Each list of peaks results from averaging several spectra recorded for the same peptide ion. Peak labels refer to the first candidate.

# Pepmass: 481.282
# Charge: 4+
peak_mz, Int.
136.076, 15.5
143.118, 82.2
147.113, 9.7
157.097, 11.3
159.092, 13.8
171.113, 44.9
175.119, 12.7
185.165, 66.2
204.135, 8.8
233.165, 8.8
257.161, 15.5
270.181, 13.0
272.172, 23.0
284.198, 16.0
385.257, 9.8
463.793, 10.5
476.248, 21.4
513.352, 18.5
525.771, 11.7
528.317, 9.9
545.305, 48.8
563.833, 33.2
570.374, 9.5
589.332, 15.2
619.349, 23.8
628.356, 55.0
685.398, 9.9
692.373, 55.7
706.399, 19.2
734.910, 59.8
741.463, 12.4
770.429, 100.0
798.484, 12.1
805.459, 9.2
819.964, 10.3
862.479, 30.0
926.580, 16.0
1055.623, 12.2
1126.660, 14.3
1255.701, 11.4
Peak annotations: a2 = 143.118 | int GV = 157.097 | b2 = 171.113 | y1 = 175.119 | y2 = 272.172 | b3 = 284.198 | y3 = 385.257 | y7++ = 463.793 | y4 = 513.352 | y8++ = 528.317 | y9++ = 563.833 | y10++ = 628.356 | y5 = 685.398 | y12++ = 706.399 | y13++ = 734.910 | y14++ = 770.429 | y6 = 798.484 | y15++ = 819.964 | y7 = 926.580 | y8 = 1055.623 | y9 = 1126.660 | y10 = 1255.701
Best hit: AVLVAGGVEAEKLD(cam)KLPR
Confidence in the match: 0.55
Close rivals: AVLVAGGVEAEKLDK(cam)LPR [0.45]
Same sequence; the site is what is uncertain.
Protein: DNA-directed RNA polymerase subunit beta (rpoB, P0A8V2)
Location: 977-994

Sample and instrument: Sampled organism(s): Escherichia coli. Dissociation method: HCD.